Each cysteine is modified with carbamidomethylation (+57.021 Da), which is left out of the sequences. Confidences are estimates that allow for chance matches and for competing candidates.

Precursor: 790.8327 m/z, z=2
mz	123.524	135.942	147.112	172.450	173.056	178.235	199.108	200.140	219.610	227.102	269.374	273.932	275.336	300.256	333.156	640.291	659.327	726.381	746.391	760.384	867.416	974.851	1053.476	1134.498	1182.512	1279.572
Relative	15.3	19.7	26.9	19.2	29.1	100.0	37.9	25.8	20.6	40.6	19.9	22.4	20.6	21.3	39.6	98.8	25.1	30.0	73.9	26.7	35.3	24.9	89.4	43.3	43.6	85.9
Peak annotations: y1+ +K = 147.112, y7+ = 867.416, y9+ +GE = 1053.476, y10+ +E = 1182.512, y11+ +P = 1279.572, y11++ = 640.291, b2+ +DG = 173.056
Best hit: DGEPEGEEEFSVEK [good, 90%]
Mods: none
Elemental formula: C66H97N15O30
Calculated mass: 1579.6526 Da
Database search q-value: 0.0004
Order not shown by the fragments: D1-G2, G6-E7, E8-E13

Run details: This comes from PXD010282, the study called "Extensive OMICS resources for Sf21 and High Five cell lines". Species listed for the study: Spodoptera frugiperda and Trichoplusia ni. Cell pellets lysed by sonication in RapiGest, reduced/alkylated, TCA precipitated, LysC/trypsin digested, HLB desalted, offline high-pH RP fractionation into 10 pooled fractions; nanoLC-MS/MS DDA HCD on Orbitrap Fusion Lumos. The sample: strain: High Five; material: cells; extract: tryptic peptides, high pH reversed-phase prefractionated; method: MaxQuant Andromeda peak list, HCD FTMS. Digestion was done with trypsin. Processing: isotope clusters collapsed and converted to charge 1; other peaks left as measured.